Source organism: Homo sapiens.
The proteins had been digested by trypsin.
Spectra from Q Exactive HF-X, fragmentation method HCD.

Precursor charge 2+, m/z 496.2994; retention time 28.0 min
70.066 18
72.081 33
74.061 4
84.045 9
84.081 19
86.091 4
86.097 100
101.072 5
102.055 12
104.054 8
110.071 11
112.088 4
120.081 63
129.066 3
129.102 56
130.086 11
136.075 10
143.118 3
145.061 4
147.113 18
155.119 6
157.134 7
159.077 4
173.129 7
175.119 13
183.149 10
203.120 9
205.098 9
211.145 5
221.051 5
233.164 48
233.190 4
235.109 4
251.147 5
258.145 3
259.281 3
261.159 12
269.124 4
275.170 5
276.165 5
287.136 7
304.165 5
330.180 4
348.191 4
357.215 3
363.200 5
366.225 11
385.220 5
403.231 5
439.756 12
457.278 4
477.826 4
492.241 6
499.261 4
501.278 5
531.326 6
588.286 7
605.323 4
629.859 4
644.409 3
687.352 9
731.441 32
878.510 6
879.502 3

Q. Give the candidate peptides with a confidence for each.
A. LFSLKQQK (0.99)

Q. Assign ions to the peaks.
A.
y1 +K	147.113
y2 +Q	275.170
y3 +Q	403.231
y4 +K	531.326
y5 +L	644.409
y6 +S	731.441
y6(2+)	366.225
y7 +F	878.510
y7(2+)	439.756
b2 +LF	261.159
b3 +S	348.191
y1-H2O	129.102
y1-NH3	130.086
y2-NH3	258.145
y3-H2O	385.220
y6-H2O(2+)	357.215
b3-H2O	330.180
a2	233.164
internal FS	235.109
internal SLKQ	457.278
imm(Q-NH3)	84.045
imm(K-NH3)	84.081
imm(L/I)	86.097
imm(Q)	101.072
imm(F)	120.081

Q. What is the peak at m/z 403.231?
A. The ion y3 accounts for m/z 403.231: the last 3 residues (QQK), charge 1+.